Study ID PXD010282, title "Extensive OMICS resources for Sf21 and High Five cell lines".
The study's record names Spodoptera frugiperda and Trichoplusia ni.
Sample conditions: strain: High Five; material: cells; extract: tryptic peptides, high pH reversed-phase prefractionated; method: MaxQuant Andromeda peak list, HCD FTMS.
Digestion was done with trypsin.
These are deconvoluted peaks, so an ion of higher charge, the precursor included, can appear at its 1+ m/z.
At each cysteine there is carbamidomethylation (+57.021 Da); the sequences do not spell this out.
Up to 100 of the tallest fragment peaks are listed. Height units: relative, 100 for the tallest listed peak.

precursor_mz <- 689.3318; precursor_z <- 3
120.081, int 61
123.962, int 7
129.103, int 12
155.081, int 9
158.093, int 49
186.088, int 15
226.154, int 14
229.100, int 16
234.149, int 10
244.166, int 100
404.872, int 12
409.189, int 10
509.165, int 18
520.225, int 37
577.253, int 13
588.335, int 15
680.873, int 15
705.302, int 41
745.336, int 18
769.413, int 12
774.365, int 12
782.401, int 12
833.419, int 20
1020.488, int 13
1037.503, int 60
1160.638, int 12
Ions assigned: y2 = 244.166 | y6 = 588.335 | y8 = 833.419 | y10 = 1037.503 | b2 = 186.088 | b6 = 705.302 | y1-H2O = 129.103 | y2-H2O = 226.154 | y10-NH3 = 1020.488 | a2 = 158.093 | PG internal = 155.081 | PM internal = 229.100 | PMYQ internal = 520.225 | imm(F) = 120.081
Peptide call: NAPMYQPGAVGFNMSTGVPK, probability 90%
PTMs: none
Chemical formula: C91H140N24O27S2
Theoretical neutral mass: 2064.9761 Da
Precursor error: -1.2 ppm
Cleavages seen: 6 of 19
Neutral mass: 2064.974 Da
Residues whose order the peaks leave open: N1-A2, P3-Q6, P7-V10, G11-F12, N13-M14, S15-V18, P19-K20